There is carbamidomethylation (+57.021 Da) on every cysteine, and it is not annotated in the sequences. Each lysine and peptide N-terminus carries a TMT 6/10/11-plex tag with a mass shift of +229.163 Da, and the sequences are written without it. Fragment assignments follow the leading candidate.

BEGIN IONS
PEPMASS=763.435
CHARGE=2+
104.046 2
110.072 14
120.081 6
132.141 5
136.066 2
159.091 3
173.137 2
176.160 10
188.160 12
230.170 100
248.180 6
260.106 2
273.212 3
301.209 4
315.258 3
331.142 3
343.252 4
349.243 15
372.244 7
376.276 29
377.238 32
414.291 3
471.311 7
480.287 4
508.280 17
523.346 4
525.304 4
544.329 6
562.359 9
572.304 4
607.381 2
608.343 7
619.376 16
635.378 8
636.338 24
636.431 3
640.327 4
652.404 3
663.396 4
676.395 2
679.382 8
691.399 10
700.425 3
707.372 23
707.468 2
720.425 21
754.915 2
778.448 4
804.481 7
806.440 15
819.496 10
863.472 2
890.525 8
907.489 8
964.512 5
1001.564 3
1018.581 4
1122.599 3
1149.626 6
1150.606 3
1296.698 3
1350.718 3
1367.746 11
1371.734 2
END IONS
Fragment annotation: 120.081 [immonium F], 159.091 [immonium W], 230.170 [tag ion], 260.106 [internal-MQ], 331.142 [internal-MQA], 349.243 [a1], 376.276 [y1], 377.238 [b1], 480.287 [a2], 508.280 [b2], 562.359 [y2], 608.343 [a3], 619.376 [y3], 636.338 [b3], 679.382 [a4], 707.372 [b4], 720.425 [y4], 754.915 [precursor-NH3++], 778.448 [a5], 806.440 [b5], 819.496 [y5], 890.525 [y6], 907.489 [b6], 964.512 [b7], 1001.564 [y7-NH3], 1018.581 [y7], 1122.599 [a8], 1149.626 [y8], 1150.606 [b8]
Top candidate: FMQAVTGWK [confident, 99%]
PTMs: only the fixed ones | Monoisotopic mass: 1524.8529 Da | Protein match: Angiotensinogen (AGT, P01019) | Organism: Homo sapiens | Measured neutral mass: 1524.855 Da | Stretches of unproven order: none

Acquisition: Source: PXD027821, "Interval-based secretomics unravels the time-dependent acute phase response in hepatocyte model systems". The sample was obtained from Homo sapiens. Conditions of this sample: material: secretome (cell culture supernatant). Enzyme: trypsin. Measured on Q Exactive.